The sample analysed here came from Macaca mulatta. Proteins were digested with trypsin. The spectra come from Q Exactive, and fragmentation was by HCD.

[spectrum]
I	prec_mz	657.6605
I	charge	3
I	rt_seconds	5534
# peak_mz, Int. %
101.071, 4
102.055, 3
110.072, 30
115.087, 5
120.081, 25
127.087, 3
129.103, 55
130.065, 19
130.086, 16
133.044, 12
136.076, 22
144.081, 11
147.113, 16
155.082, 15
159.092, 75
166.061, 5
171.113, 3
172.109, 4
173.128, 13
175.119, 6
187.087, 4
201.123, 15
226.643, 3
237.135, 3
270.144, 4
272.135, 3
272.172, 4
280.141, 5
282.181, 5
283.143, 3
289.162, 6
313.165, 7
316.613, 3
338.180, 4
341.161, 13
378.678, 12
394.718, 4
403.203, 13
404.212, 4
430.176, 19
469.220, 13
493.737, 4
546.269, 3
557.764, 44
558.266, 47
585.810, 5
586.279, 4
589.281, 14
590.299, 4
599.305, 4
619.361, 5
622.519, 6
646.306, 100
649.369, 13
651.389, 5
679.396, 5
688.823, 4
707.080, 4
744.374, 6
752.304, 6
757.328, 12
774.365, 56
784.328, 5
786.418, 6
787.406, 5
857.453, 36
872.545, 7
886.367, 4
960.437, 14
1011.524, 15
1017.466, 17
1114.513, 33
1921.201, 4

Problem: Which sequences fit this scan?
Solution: ISVKPTC(+57.02)APGWQGWNNR
Conf.: very strong, 99%

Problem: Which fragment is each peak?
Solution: y1 = 175.119, y2 = 289.162, y3 = 403.203, y4 = 589.281, y5 = 646.306, y6 = 774.365, y7 = 960.437, y8 = 1017.466, y9 = 1114.513, y9^2+ = 557.764, b2 = 201.123, b7 = 786.418, b8 = 857.453, b10 = 1011.524, b11^2+ = 599.305, y2-17 = 272.135, y6-17 = 757.328, b3-18 = 282.181, b11-18^2+ = 590.299, a2 = 173.128, internal PG-28 = 127.087, internal PG = 155.082, internal PGW = 341.161, internal PTC(+57.02)A = 430.176, internal PGWQ = 469.220, imm Q = 101.071, imm C(cam) = 133.044, imm W = 159.092, y9^2+ M+1 = 558.266

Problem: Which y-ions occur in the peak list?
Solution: y1, y2, y3, y4, y5, y6, y7, y8 and y9.